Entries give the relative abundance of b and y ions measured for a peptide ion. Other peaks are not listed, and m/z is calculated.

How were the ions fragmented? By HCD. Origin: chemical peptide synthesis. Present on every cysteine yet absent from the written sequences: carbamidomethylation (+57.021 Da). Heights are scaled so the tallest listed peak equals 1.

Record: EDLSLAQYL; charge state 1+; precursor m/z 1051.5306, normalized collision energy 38
m_z 132.102, i 0.25, label y(1)
m_z 245.077, i 1.00, label b(2)
m_z 295.165, i 0.25, label y(2)
m_z 358.161, i 0.39, label b(3)
m_z 445.193, i 0.30, label b(4)
m_z 494.261, i 0.13, label y(4)
m_z 558.277, i 0.04, label b(5)
m_z 629.314, i 0.04, label b(6)

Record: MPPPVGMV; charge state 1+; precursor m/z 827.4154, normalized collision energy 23
m_z 229.101, i 0.05, label b(2)
m_z 326.153, i 0.09, label b(3)
m_z 423.206, i 0.01, label b(4)
m_z 502.269, i 0.03, label y(5)
m_z 522.274, i 0.10, label b(5)
m_z 579.296, i 0.08, label b(6)
m_z 599.322, i 1.00, label y(6)
m_z 696.375, i 0.27, label y(7)
m_z 710.336, i 0.16, label b(7)

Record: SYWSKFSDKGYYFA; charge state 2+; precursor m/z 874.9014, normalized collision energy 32
m_z 237.123, i 1.00, label y(2)
m_z 251.103, i 0.80, label b(2)
m_z 400.187, i 0.15, label y(3)
m_z 437.182, i 0.57, label b(3)
m_z 524.214, i 0.37, label b(4)
m_z 565.269, i 0.13, label b(9)^2
m_z 593.780, i 0.08, label b(10)^2
m_z 652.309, i 0.12, label b(5)
m_z 675.312, i 0.15, label b(11)^2
m_z 748.366, i 0.23, label y(6)
m_z 749.854, i 0.14, label y(12)^2
m_z 756.843, i 0.11, label b(12)^2
m_z 799.377, i 0.35, label b(6)
m_z 863.393, i 0.08, label y(7)
m_z 886.409, i 0.16, label b(7)
m_z 950.425, i 0.28, label y(8)
m_z 1001.436, i 0.18, label b(8)
m_z 1097.494, i 0.39, label y(9)
m_z 1129.531, i 0.12, label b(9)
m_z 1186.553, i 0.12, label b(10)
m_z 1225.589, i 0.20, label y(10)
m_z 1312.621, i 0.40, label y(11)
m_z 1349.616, i 0.22, label b(11)
m_z 1498.700, i 0.15, label y(12)

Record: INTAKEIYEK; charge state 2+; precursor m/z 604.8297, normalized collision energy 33
m_z 147.113, i 0.90, label y(1)
m_z 228.134, i 0.80, label b(2)
m_z 276.155, i 0.37, label y(2)
m_z 329.182, i 0.32, label b(3)
m_z 400.219, i 0.06, label b(4)
m_z 405.224, i 0.08, label y(6)^2
m_z 439.219, i 0.44, label y(3)
m_z 440.742, i 0.09, label y(7)^2
m_z 491.266, i 0.50, label y(8)^2
m_z 528.314, i 0.03, label b(5)
m_z 531.777, i 0.02, label b(9)^2
m_z 548.288, i 1.00, label y(9)^2
m_z 552.303, i 0.27, label y(4)
m_z 657.357, i 0.24, label b(6)
m_z 681.345, i 0.33, label y(5)
m_z 770.441, i 0.12, label b(7)
m_z 809.440, i 0.34, label y(6)
m_z 880.477, i 0.38, label y(7)
m_z 933.504, i 0.06, label b(8)
m_z 981.525, i 0.51, label y(8)
m_z 1095.568, i 0.23, label y(9)

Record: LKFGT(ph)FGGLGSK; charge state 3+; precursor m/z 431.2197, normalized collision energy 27
m_z 147.113, i 0.12, label y(1)
m_z 202.629, i 0.07, label y(4)^2
m_z 231.140, i 0.03, label y(5)^2
m_z 234.145, i 0.07, label y(2)
m_z 242.186, i 0.07, label b(2)
m_z 259.650, i 0.05, label y(6)^2
m_z 291.166, i 0.49, label y(3)
m_z 333.184, i 0.06, label y(7)^2
m_z 404.250, i 0.16, label y(4)
m_z 446.276, i 0.02, label b(4)
m_z 461.272, i 0.33, label y(5)
m_z 518.293, i 1.00, label y(6)
m_z 525.736, i 0.03, label y(10)^2
m_z 589.784, i 0.12, label y(11)^2
m_z 665.362, i 0.11, label y(7)
m_z 903.397, i 0.02, label y(9)
m_z 1050.466, i 0.01, label y(10)

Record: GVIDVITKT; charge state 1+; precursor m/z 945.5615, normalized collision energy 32
m_z 157.097, i 0.15, label b(2)
m_z 248.160, i 0.18, label y(2)
m_z 270.181, i 0.14, label b(3)
m_z 349.208, i 0.29, label y(3)
m_z 385.208, i 0.90, label b(4)
m_z 462.292, i 0.21, label y(4)
m_z 484.277, i 1.00, label b(5)
m_z 561.361, i 0.12, label y(5)
m_z 597.361, i 0.19, label b(6)
m_z 676.388, i 0.07, label y(6)
m_z 698.408, i 0.14, label b(7)
m_z 789.472, i 0.05, label y(7)

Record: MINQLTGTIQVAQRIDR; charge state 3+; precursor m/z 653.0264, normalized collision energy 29
m_z 175.119, i 0.11, label y(1)
m_z 245.132, i 0.15, label b(2)
m_z 359.175, i 0.07, label b(3)
m_z 487.233, i 0.06, label b(4)
m_z 493.281, i 0.02, label y(8)^2
m_z 549.823, i 0.04, label y(9)^2
m_z 628.857, i 0.27, label y(11)^2
m_z 679.381, i 0.92, label y(12)^2
m_z 735.923, i 0.62, label y(13)^2
m_z 758.387, i 0.02, label b(7)
m_z 799.952, i 0.27, label y(14)^2
m_z 856.974, i 1.00, label y(15)^2
m_z 913.516, i 0.07, label y(16)^2

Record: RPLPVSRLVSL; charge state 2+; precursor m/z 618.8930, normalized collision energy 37
m_z 132.102, i 0.12, label y(1)
m_z 219.134, i 0.36, label y(2)
m_z 254.161, i 0.09, label b(2)
m_z 318.202, i 0.02, label y(3)
m_z 325.703, i 0.02, label b(6)^2
m_z 367.245, i 0.17, label b(3)
m_z 403.753, i 0.42, label b(7)^2
m_z 435.774, i 0.15, label y(8)^2
m_z 460.295, i 0.12, label b(8)^2
m_z 492.316, i 0.02, label y(9)^2
m_z 509.830, i 0.18, label b(9)^2
m_z 540.842, i 0.02, label y(10)^2
m_z 553.346, i 0.49, label b(10)^2
m_z 563.366, i 0.19, label b(5)
m_z 587.388, i 0.04, label y(5)
m_z 650.398, i 0.15, label b(6)
m_z 674.420, i 0.08, label y(6)
m_z 773.488, i 0.08, label y(7)
m_z 870.541, i 0.80, label y(8)
m_z 983.625, i 0.18, label y(9)
m_z 1080.678, i 1.00, label y(10)

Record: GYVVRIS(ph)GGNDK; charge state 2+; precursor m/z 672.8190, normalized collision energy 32
m_z 147.113, i 1.00, label y(1)
m_z 221.092, i 0.89, label b(2)
m_z 262.140, i 0.66, label y(2)
m_z 320.160, i 0.67, label b(3)
m_z 376.183, i 0.14, label y(3)
m_z 419.229, i 0.12, label b(4)
m_z 433.204, i 0.07, label y(4)
m_z 490.226, i 0.41, label y(5)
m_z 513.242, i 0.05, label y(9)^2
m_z 562.777, i 0.06, label y(10)^2
m_z 575.330, i 0.72, label b(5)
m_z 657.224, i 0.08, label y(6)
m_z 688.414, i 0.36, label b(6)
m_z 1025.478, i 0.09, label y(9)
m_z 1083.498, i 0.21, label b(10)
m_z 1198.525, i 0.18, label b(11)

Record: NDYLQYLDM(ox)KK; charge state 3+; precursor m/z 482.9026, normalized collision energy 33
m_z 147.113, i 0.28, label y(1)
m_z 211.625, i 0.16, label y(3)^2
m_z 230.077, i 0.40, label b(2)
m_z 269.139, i 0.09, label y(4)^2
m_z 275.208, i 0.19, label y(2)
m_z 325.681, i 0.11, label y(5)^2
m_z 393.140, i 0.37, label b(3)
m_z 407.212, i 0.37, label y(6)^2
m_z 422.243, i 0.44, label y(3)
m_z 471.242, i 0.35, label y(7)^2
m_z 506.225, i 0.07, label b(4)
m_z 527.784, i 0.72, label y(8)^2
m_z 537.270, i 0.91, label y(4)
m_z 609.315, i 0.14, label y(9)^2
m_z 650.354, i 0.68, label y(5)
m_z 666.829, i 0.07, label y(10)^2
m_z 813.417, i 1.00, label y(6)
m_z 941.476, i 0.23, label y(7)
m_z 1054.560, i 0.05, label y(8)